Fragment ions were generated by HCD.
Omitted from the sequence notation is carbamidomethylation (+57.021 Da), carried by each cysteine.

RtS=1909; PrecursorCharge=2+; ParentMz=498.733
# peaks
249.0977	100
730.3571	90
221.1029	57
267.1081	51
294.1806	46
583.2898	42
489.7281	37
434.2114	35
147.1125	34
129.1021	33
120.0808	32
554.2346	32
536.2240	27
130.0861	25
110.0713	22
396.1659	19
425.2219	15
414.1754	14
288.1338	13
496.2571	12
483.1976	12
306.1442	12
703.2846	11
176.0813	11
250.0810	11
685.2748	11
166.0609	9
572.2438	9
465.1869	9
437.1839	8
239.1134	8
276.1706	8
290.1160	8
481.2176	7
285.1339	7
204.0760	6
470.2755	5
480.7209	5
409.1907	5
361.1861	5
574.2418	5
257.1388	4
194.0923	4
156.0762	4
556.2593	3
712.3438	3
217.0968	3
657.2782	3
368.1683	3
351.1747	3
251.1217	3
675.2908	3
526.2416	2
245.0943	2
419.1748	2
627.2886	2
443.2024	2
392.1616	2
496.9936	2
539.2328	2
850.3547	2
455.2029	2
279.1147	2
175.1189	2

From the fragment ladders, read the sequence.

The precursor ion at m/z 498.733 carries charge 2+, so its neutral mass is 995.451 Da.

With water plus a proton (19.018) as the starting point, the y ladder from the C-terminus reads:
y1 147.1125: +128.0947 = K
y2 294.1806: +147.0681 = F
y3 425.2219: +131.0413 = M
y4 496.2571: +71.0352 = A
y5 583.2898: +87.0327 = S
y6 730.3571: +147.0673 = F
Final y -> MH+: 266.10 = a gap that could be E + H

b series, read from the N-terminus, beginning at a proton (1.007):
b2 267.1081: +266.1008 = a gap that could be E + H
b3 414.1754: +147.0673 = F
b5 572.2438: +158.0684 = a gap that could be A + S, or G + T
b6 703.2846: +131.0408 = M
b7 850.3547: +147.0701 = F
Taking water and the last b ion from MH+ leaves 128.09 = K

These steps get as far as <gap 266.1008>FSAMFK, leaving the gaps open.

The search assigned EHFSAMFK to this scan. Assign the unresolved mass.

Gap 266.1008 -> EH (266.102)
Peptide mass: 995.453 Da (calculated).

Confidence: 99%
Assigned peaks: 110.07 (immonium H), 120.08 (immonium F), 129.10 (y1-H2O), 130.09 (y1-NH3), 147.11 (y1), 239.11 (a2), 249.10 (b2-H2O), 251.12 (internal MF-CO), 257.14 (internal HF-CO), 267.11 (b2), 276.17 (y2-H2O), 279.11 (internal MF), 285.13 (internal HF), 288.13 (internal FSA-H2O), 290.12 (internal SAM), 294.18 (y2), 306.14 (internal FSA), 396.17 (b3-H2O), 414.18 (b3), 425.22 (y3), 434.21 (y7 2+), 437.18 (internal FSAM), 443.20 (internal HFSA), 483.20 (b4-H2O), 489.73 (precursor-H2O 2+), 496.26 (y4), 554.23 (b5-H2O), 572.24 (b5), 583.29 (y5), 675.29 (a6), 685.27 (b6-H2O), 703.28 (b6), 712.34 (y6-H2O), 730.36 (y6), 850.35 (b7)